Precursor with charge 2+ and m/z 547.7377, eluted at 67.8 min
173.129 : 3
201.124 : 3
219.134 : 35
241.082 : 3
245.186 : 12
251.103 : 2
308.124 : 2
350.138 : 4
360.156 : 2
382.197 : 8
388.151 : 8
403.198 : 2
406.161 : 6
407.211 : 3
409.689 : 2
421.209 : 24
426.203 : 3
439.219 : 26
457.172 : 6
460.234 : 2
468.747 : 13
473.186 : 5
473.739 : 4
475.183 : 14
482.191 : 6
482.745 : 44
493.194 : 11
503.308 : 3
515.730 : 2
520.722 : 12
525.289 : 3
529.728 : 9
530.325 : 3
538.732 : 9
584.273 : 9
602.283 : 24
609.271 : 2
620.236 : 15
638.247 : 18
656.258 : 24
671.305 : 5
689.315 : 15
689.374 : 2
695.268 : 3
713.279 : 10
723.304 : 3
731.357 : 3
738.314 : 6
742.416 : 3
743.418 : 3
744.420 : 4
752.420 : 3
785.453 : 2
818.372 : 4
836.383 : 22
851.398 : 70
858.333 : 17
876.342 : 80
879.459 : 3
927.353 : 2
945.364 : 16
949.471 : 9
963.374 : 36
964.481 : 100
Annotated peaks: 201.124 -> y2-H2O, 219.134 -> y2, 241.082 -> b2-H2O, 251.103 -> SY internal, 308.124 -> SYG internal, 382.197 -> y3, 388.151 -> b3-H2O, 406.161 -> b3, 421.209 -> y4-H2O, 439.219 -> y4, 475.183 -> b4-H2O, 493.194 -> b4, 538.732 -> prec-H2O^2+, 584.273 -> y5-H2O, 602.283 -> y5, 638.247 -> b5-H2O, 656.258 -> b5, 671.305 -> y6-H2O, 689.315 -> y6, 695.268 -> b6-H2O, 713.279 -> b6, 818.372 -> y7-H2O, 836.383 -> y7, 858.333 -> b7-H2O, 876.342 -> b7, 945.364 -> b8-H2O, 963.374 -> b8
Sequence: EEFSYGYSL
Est. probability: 99%
Modified residues: none
Molecular formula: C51H67N9O18
Mass error: +0.4 ppm
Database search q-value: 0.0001
From protein: Heterogeneous nuclear ribonucleoprotein U (HNRNPU, Q00839)
Measured neutral mass: 1093.461 Da
Another precursor seems to contribute: KMFSDEILL/2 at m/z 548.29, with 245.186 -> y2, 407.211 -> b3, 609.271 -> b5, 689.374 -> y6, 738.314 -> b6, 851.398 -> b7, 964.481 -> b8

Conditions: Sample origin: Homo sapiens. The sample: material: CD34-enriched hematopoietic progenitor cells from mobilized blood; clinical group: benign (no hematological malignancy); extract: HLA class I peptides (W6/32 immunoaffinity); method: nano-LC-MS/MS, Orbitrap Fusion Lumos, CID, positive. No protease step here; the peptides were measured undigested. For these spectra the fragmentation method was CID.